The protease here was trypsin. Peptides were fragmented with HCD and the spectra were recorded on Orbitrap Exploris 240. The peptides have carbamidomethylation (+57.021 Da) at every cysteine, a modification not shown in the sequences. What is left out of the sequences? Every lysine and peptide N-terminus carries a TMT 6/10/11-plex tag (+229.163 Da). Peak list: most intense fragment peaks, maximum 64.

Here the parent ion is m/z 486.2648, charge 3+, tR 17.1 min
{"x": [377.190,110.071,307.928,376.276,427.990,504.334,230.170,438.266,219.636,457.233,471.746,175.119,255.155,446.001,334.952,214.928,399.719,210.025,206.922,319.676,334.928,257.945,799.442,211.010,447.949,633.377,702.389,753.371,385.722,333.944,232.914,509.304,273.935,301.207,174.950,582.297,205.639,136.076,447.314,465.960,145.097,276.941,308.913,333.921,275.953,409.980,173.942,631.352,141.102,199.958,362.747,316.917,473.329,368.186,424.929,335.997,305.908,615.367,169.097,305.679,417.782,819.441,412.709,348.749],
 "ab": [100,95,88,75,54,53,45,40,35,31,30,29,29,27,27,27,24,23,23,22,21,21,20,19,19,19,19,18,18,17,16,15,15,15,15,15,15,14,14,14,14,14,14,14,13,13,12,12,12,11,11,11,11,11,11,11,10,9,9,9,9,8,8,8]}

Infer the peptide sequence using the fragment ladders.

The 3+ precursor at m/z 486.2648 corresponds to a neutral mass of 1455.773 Da.

y series from the C-terminal end, starting value H2O + H+ (19.018):
y1 376.276: +357.258 = K(+229.16)
y2 447.314: +71.038 = A
y3 504.334: +57.020 = G
y4 633.377: +129.043 = E
y 819.441: +186.064 = maybe W, or A + D, or E + G; order not shown
MH+ minus the last y ion: 637.34 = an unresolved gap

b ladder, read from the N-terminal end, beginning with a proton (1.007):
b1 301.207: +300.200 = A with the terminal +229.16
b2 438.266: +137.059 = H
b3 509.304: +71.038 = A
b5 753.371: +244.067 = maybe D + E; order not shown

Given the precursor mass, the b ion at 509.304 and the y ion at 819.441 break bonds that are 129.04 apart: E
Given the precursor mass, the b ion at 753.371 and the y ion at 819.441 break bonds that are 115.02 apart: D
Given the precursor mass, the b ion at 753.371 and the y ion at 633.377 break bonds that are 71.04 apart: A

The peptide that matches is AHAEDAEGAK, with a calculated mass of 1455.772 Da.

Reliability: 99%
Identified fragments: 110.07 imm. H, 219.64 b2++, 230.17 cleaved tag, 255.16 b3++, 301.21 b1, 319.68 b4++, 368.19 b5-H2O++, 376.28 y1, 377.19 b5++, 412.71 b6++, 438.27 b2, 447.31 y2, 504.33 y3, 509.30 b3, 615.37 y4-H2O, 633.38 y4, 753.37 b5, 819.44 y6